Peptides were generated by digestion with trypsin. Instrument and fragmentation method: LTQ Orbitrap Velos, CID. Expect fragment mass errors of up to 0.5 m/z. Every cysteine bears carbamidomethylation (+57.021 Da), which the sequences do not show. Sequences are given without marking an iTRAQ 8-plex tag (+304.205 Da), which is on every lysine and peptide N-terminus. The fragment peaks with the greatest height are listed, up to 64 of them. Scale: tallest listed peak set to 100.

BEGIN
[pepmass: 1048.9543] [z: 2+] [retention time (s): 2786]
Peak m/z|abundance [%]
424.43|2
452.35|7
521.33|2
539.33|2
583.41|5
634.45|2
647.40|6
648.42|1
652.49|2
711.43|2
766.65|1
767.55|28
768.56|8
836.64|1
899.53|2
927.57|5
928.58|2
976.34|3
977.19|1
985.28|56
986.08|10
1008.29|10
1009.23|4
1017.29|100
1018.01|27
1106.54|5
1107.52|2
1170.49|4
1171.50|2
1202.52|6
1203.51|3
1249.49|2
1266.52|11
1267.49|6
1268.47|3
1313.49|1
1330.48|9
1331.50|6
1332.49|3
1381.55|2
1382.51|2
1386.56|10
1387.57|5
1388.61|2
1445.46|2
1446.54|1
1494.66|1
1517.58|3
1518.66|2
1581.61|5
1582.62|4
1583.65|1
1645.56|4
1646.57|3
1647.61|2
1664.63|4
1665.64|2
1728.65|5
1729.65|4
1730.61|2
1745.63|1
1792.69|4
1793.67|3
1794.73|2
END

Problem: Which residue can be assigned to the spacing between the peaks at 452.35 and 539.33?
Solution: The difference is 86.98, which corresponds to serine (S), residue mass 87.03.

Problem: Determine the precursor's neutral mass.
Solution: The calculation (m/z − 1.00728) × 2 returns 2095.894 Da.

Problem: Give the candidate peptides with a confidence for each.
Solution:
#1 FSLDCPSCDM(ox)M(ox)ELR: very strong, 99%

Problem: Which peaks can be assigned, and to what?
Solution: 424.43 -> a_1, 452.35 -> b_1, 521.33 -> b_2-H2O, 539.33 -> b_2, 634.45 -> b_3-H2O, 652.49 -> b_3, 711.43 -> y_5, 767.55 -> b_4, 768.56 -> b_4 isotope, 899.53 -> a_5, 927.57 -> b_5, 928.58 -> b_5 isotope, 1170.49 -> y_9, 1171.50 -> y_9 isotope, 1330.48 -> y_10, 1331.50 -> y_10 isotope, 1386.56 -> b_9, 1387.57 -> b_9 isotope, 1645.56 -> y_13, 1646.57 -> y_13 isotope

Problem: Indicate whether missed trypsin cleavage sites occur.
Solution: Zero missed sites.

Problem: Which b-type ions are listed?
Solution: b1, b2, b3, b4, b5 and b9.

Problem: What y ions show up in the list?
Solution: y5, y9, y10 and y13.

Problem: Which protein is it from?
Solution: Cell division cycle and apoptosis regulator protein 1 (Ccar1, D4A2P1, Rattus norvegicus), residues 366 to 379 (shared; other genes: 1).